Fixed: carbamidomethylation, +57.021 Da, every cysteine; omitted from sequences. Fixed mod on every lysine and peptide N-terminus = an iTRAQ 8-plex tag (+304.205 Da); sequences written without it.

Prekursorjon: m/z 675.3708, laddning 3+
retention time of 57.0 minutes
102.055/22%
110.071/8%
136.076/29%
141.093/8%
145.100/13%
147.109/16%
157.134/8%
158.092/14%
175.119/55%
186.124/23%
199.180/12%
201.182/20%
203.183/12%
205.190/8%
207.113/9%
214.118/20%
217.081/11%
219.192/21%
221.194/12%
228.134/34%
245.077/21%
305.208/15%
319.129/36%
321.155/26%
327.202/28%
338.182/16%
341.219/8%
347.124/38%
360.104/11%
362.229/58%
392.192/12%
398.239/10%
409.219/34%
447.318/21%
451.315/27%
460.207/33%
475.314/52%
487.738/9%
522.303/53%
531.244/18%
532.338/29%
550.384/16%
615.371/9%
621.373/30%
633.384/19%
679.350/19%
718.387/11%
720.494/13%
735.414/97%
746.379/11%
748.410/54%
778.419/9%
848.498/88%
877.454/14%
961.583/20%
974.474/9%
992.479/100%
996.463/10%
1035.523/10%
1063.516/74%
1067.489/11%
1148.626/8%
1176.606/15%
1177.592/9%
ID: GLGTDEDAIINVLAYR
ID confidence: 0.99
Error: +0.6 ppm
Bond coverage: 15 of 15
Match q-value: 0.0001
Measured neutral mass: 2023.091 Da
Peak assignments: {"175.119": "y_1", "338.182": "y_2", "409.219": "y_3", "522.303": "y_4", "621.373": "y_5", "735.414": "y_6", "848.498": "y_7", "961.583": "y_8", "362.229": "b_1", "475.314": "b_2", "532.338": "b_3", "633.384": "b_4", "748.410": "b_5", "877.454": "b_6", "992.479": "b_7", "1063.516": "b_8", "1176.606": "b_9", "158.092": "y_1-NH3", "321.155": "y_2-NH3", "392.192": "y_3-NH3", "718.387": "y_6-NH3", "615.371": "b_4-H2O", "974.474": "b_7-H2O", "447.318": "a_2", "1035.523": "a_8", "186.124": "internal NV-CO", "214.118": "internal NV", "217.081": "internal TD", "228.134": "internal IN", "245.077": "internal DE", "327.202": "internal INV", "341.219": "internal IIN", "360.104": "internal DED", "398.239": "internal NVLA", "102.055": "immonium E", "136.076": "immonium Y"}

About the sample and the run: The biological source of the sample is Capra hircus. Sample conditions: strain: Anhui white goat; material: ovary; itraq mix: prepubertal and pubertal ovaries. Proteolysis was carried out with trypsin. The instrument in this experiment was Q Exactive HF.